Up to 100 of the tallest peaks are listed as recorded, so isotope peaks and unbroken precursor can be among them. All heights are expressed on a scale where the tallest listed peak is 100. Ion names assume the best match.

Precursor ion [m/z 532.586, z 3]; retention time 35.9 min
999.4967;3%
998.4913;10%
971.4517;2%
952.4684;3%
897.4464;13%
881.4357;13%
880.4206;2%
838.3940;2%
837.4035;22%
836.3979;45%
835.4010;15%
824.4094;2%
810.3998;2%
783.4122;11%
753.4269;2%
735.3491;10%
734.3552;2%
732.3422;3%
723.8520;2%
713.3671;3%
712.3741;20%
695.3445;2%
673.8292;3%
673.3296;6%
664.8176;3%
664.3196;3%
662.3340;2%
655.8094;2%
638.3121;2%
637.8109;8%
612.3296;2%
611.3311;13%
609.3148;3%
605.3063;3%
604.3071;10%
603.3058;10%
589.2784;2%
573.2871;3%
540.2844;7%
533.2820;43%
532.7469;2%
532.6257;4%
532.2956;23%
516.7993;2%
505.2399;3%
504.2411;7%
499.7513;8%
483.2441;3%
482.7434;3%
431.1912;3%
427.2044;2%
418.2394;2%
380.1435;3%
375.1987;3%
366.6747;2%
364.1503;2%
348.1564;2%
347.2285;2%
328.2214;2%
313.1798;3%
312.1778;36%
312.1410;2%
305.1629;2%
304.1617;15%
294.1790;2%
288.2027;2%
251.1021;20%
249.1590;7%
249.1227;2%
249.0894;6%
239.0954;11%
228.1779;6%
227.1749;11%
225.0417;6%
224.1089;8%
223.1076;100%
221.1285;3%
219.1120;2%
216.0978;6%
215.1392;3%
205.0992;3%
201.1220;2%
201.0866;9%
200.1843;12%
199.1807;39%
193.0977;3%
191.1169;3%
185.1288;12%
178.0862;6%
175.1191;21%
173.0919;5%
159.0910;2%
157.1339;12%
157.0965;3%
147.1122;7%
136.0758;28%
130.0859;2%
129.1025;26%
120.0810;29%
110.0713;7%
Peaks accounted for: 110.07 is Imm-H, 120.08 is Imm-F, 136.08 is Imm-Y, 157.13 is int. AL-CO, 173.09 is int. AT, 175.12 is y1, 185.13 is int. AL, 191.12 is int. AF-CO, 201.09 is int. EA, 205.10 is y3-H2O++, 216.10 is int. TN, 219.11 is int. AF, 221.13 is int. FT-CO, 223.11 is a2, 224.11 is a2 13C, 249.12 is int. FT, 251.10 is b2, 312.18 is y2, 313.18 is y2 13C, 348.16 is int. EAF, 364.15 is int. YEA, 380.14 is b3, 427.20 is y3, 499.75 is y9++, 540.28 is y4, 573.29 is y10++, 611.33 is y5, 612.33 is y5 13C, 664.32 is y12-H2O++, 664.82 is y12-H2O++ 13C, 673.33 is y12++, 673.83 is y12++ 13C, 695.34 is y6-NH3, 712.37 is y6, 783.41 is y7, 880.42 is y8-NH3, 897.45 is y8, 998.49 is y9, 999.50 is y9 13C
Plausible peptides:
1. SYEAFTNATALDHR (confidence 99%)
PTMs: none
Theoretical neutral mass: 1594.7376 Da
Protein: Nitrogenase-stabilizing/protective protein NifW (nifW, Q0RAW2)
Precursor neutral mass: 1594.736 Da
Residues the ladder does not order: S1-Y2

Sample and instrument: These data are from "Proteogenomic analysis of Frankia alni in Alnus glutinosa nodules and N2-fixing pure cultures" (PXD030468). The sample was prepared from Frankia alni. Experimental condition: strain: ACN14a. The enzyme used for digestion was trypsin. For these measurements the instrument was Q Exactive HF.